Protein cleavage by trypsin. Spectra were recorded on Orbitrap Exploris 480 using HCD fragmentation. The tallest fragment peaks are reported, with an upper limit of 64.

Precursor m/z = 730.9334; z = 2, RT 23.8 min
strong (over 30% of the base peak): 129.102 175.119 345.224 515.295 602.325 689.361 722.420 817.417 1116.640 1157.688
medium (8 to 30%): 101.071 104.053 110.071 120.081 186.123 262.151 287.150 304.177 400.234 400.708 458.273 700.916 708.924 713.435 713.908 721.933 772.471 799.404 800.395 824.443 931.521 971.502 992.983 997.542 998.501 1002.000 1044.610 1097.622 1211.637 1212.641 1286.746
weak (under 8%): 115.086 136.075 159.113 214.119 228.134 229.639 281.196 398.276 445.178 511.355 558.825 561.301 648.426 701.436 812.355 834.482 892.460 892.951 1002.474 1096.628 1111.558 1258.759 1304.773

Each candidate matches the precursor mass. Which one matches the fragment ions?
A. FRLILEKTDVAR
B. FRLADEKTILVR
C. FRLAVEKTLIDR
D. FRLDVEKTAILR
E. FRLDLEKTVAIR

Answer A: FRLILEKTDVAR. b and y ions matched: 11 for A, 5 for B, 5 for C, 5 for D and 5 for E.

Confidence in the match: confident, 99%
Matched peaks:
y1 175.119
y3 345.224
y5 561.301
y8 931.521
y9 1044.610
y10 1157.688
b2 304.177
b6 772.471
b9 1116.640
b9++ 558.825
b11 1286.746
b2-NH3 287.150
b3-NH3 400.234
a11 1258.759
p-H2O++ 721.933
p-NH3++ 722.420
imm(F) 120.081
Probably mixed in: GKLVIHDAYVDKPMSEMSVQSSGPVSR [z=4] - b2 186.123, y2 262.151, b4 398.276, y4 458.273, y5 515.295, y6 602.325, y7 689.361, y8 817.417, b8 834.482, b9 997.542, b11 1211.637